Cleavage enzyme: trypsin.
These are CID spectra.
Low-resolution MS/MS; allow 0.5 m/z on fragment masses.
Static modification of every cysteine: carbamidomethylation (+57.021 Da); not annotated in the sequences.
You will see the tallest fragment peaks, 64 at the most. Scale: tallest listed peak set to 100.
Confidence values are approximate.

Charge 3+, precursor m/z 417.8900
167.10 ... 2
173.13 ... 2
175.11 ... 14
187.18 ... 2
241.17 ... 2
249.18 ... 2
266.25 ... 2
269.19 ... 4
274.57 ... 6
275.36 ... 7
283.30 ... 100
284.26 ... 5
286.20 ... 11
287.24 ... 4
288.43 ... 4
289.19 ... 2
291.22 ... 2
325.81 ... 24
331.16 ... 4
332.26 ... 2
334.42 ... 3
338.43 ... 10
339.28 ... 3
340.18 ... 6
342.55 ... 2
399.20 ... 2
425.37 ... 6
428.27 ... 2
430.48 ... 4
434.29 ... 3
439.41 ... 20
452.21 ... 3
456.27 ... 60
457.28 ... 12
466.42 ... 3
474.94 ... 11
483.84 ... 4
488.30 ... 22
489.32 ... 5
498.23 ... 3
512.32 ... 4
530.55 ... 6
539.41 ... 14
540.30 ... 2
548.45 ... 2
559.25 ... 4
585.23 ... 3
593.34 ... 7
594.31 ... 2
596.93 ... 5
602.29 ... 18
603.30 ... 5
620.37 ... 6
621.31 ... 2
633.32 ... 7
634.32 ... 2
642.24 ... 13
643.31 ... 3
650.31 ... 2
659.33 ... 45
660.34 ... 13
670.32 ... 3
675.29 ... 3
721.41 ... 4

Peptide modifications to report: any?
No, none to report.

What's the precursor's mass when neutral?
Take the m/z, subtract 1.00728, multiply what remains by 3, and you get 1250.648 Da.

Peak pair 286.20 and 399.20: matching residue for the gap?
The gap equals 113.00 and corresponds to leucine or isoleucine (L/I), which has a residue mass of 113.08.

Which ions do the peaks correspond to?
| m/z | ion |
|---|---|
| 175.11 | y1 +R |
| 488.30 | y4 +LAE |
| 602.29 | y5 +N |
| 659.33 | y6 +G |
| 286.20 | b2 +RE |
| 399.20 | b3 +I |
| 456.27 | b4 +G |
| 593.34 | b5 +H |
| 650.31 | b6 +G |
| 325.81 | b6++ |
| 439.41 | b8++ +NL |
| 474.94 | b9++ or y9-H2O++ |
| 539.41 | b10++ or y10-H2O++ |
| 457.28 | b4 iso1 |
| 489.32 | y4 iso1 |
| 594.31 | b5 iso1 |
| 603.30 | y5 iso1 |
| 660.34 | y6 iso1 |

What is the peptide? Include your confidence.
REIGHGNLAER
Confidence in the match: 99%
Lower-ranked matches: none

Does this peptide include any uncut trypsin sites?
Missed cleavages: 1; C-terminal to R1.